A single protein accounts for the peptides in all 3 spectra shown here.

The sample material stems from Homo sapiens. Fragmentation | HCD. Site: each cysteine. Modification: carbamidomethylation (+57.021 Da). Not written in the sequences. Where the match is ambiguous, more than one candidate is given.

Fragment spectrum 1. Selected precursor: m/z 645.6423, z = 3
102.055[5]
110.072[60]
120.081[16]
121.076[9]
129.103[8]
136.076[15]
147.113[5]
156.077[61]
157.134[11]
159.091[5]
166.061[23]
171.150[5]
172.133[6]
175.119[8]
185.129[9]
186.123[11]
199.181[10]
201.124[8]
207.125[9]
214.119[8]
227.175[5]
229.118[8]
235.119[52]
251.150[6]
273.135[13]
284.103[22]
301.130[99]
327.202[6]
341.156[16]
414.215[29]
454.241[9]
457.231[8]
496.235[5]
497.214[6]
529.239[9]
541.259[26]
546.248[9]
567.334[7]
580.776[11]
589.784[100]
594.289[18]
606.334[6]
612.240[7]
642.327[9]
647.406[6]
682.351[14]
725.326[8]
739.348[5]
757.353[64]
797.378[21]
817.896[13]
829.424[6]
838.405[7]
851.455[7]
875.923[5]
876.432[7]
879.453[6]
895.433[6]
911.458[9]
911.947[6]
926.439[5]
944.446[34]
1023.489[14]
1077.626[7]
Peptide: YHIDLDPHFN[Deamidated]DILGQH
Posterior probability: 0.99
Peak assignments: 156.077 y1 | 341.156 y3 | 454.241 y4 | 567.334 y5 | 682.351 y6 | 797.378 y7 | 944.446 y8 | 541.259 y9++ | 589.784 y10++ | 817.896 y14++ | 301.130 b2 | 414.215 b3 | 529.239 b4 | 642.327 b5 | 757.353 b6 | 496.235 b8++ | 926.439 y8-H2O | 580.776 y10-H2O++ | 739.348 b6-H2O | 273.135 a2 | 199.181 int(IL-CO) | 201.124 int(ID-CO) | 207.125 int(PH-CO) | 227.175 int(IL) | 229.118 int(ID) | 235.119 int(PH) | 251.150 int(HI) | 457.231 int(IDLD) | 497.214 int(DPHF) | 612.240 int(PHFN[Deamidated]D) | 725.326 int(PHFN[Deamidated]DI) | 110.072 H immonium | 120.081 F immonium | 136.076 Y immonium

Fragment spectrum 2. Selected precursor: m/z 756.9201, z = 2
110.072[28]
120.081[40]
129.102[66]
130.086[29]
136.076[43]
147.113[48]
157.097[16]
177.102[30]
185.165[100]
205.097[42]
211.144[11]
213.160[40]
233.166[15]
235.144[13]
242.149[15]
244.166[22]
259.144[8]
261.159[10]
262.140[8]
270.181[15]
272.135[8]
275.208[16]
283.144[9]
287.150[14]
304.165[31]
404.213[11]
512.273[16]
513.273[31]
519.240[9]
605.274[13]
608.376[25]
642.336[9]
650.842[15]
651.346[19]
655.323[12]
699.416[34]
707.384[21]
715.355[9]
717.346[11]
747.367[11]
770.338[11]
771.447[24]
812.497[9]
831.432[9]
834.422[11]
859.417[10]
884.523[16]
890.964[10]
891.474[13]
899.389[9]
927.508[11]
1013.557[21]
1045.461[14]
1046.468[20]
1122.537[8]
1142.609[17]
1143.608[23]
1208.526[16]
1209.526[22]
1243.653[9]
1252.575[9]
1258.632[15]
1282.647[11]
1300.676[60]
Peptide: VLGTEELYGYLKK
Posterior probability: 0.99
Peak assignments: 147.113 y1 | 275.208 y2 | 608.376 y5 | 884.523 y7 | 1013.557 y8 | 1142.609 y9 | 1243.653 y10 | 1300.676 y11 | 650.842 y11++ | 707.384 y12++ | 213.160 b2 | 270.181 b3 | 129.102 y1-H2O | 130.086 y1-NH3 | 185.165 a2 | 136.076 Y immonium | 651.346 y11++ M+1 | 1143.608 y9 M+1

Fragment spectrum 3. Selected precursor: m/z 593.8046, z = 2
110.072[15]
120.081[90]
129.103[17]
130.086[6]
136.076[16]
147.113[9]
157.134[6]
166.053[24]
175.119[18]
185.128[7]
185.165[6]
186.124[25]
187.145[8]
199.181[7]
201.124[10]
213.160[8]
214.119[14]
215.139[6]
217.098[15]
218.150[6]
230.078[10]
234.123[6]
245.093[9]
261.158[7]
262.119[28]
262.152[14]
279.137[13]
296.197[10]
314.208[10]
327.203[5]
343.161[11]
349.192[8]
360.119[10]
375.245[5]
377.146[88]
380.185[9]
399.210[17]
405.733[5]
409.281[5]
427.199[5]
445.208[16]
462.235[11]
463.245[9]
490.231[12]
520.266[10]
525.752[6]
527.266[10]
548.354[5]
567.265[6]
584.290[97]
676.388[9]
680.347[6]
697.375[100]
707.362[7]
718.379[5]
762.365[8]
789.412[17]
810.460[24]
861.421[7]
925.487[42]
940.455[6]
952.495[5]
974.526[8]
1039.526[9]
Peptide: FNDILGQHSR
Posterior probability: 0.99
Peak assignments: 175.119 y1 | 262.152 y2 | 399.210 y3 | 527.266 y4 | 584.290 y5 | 697.375 y6 | 349.192 y6++ | 810.460 y7 | 405.733 y7++ | 925.487 y8 | 463.245 y8++ | 1039.526 y9 | 520.266 y9++ | 262.119 b2 | 377.146 b3 | 490.231 b4 | 567.265 y5-NH3 | 680.347 y6-NH3 | 245.093 b2-NH3 | 360.119 b3-NH3 | 234.123 a2 | 462.235 a4 | 230.078 int(ND) | 343.161 int(NDI) | 110.072 H immonium | 120.081 F immonium

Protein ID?
Casein kinase II subunit alpha' (CSNK2A2, P19784).

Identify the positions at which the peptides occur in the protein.
VLGTEELYGYLKK (249-261), YHIDLDPHFNDILGQH (262-277), FNDILGQHSR (270-279).

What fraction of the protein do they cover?
31 of 350 residues covered (9%).